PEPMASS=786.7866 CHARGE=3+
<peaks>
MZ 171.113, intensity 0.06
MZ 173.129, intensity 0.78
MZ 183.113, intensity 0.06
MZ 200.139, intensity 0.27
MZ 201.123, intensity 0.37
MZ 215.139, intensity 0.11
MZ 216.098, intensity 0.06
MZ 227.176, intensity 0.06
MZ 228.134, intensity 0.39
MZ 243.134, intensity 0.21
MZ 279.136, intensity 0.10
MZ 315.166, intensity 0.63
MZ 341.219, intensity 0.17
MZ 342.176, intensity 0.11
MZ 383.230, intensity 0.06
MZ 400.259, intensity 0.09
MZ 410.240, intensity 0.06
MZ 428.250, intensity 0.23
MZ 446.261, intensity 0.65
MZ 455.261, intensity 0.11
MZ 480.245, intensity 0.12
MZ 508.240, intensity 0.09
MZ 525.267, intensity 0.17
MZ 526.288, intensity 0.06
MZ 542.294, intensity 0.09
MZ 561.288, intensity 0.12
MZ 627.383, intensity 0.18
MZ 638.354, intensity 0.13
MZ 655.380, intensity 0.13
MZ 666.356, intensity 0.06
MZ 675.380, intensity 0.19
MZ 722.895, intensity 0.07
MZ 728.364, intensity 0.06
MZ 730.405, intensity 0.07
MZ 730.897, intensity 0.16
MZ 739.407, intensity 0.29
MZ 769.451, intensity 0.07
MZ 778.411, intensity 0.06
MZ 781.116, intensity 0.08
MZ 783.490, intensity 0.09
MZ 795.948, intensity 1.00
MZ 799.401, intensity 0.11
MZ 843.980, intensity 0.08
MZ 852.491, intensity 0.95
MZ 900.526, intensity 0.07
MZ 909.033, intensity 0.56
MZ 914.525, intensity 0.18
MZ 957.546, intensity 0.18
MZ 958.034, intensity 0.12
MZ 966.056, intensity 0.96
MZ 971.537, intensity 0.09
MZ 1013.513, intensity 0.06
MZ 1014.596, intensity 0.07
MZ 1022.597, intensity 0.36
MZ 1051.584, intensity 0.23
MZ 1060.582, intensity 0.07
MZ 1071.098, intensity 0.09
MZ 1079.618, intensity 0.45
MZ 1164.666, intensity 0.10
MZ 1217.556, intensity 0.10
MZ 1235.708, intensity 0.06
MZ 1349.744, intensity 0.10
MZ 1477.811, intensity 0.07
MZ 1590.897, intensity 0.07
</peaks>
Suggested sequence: SLNLNLILQNALHMRPGVNIK
Confidence in the match: 99%
Error: +0.6 ppm; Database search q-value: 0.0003; Protein: Glutamate synthase [NADH] (PSYICH_LOCUS5645, A0A9P0GCQ0); Residues: 1205-1225; Residues the ladder does not order: S1-L2, P16-K21
Peaks accounted for: {"173.129": "a2", "183.113": "b2-H2O", "200.139": "internal-LN-CO", "201.123": "b2", "227.176": "internal-LI", "228.134": "internal-LN", "315.166": "b3", "341.219": "internal-LNL", "342.176": "internal-NLN", "400.259": "a4", "410.240": "b4-H2O", "428.250": "b4", "455.261": "internal-LNLN", "525.267": "b5-NH3", "542.294": "b5", "627.383": "y6", "638.354": "b6-NH3", "655.380": "b6", "675.380": "y12²⁺", "730.897": "y13-NH3²⁺", "739.407": "y13²⁺", "781.116": "p-NH3³⁺", "783.490": "y7", "795.948": "y14²⁺", "843.980": "y15-NH3²⁺", "852.491": "y15²⁺", "900.526": "y16-NH3²⁺", "909.033": "y16²⁺", "914.525": "y8", "957.546": "y17-NH3²⁺", "966.056": "y17²⁺", "1022.597": "y18²⁺", "1051.584": "y9", "1071.098": "y19-NH3²⁺", "1079.618": "y19²⁺", "1164.666": "y10", "1235.708": "y11", "1349.744": "y12", "1477.811": "y13", "1590.897": "y14"}

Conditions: The biological source of the sample is Psylliodes chrysocephalus. Proteins were digested with trypsin. Which instrument and fragmentation? Q Exactive and HCD.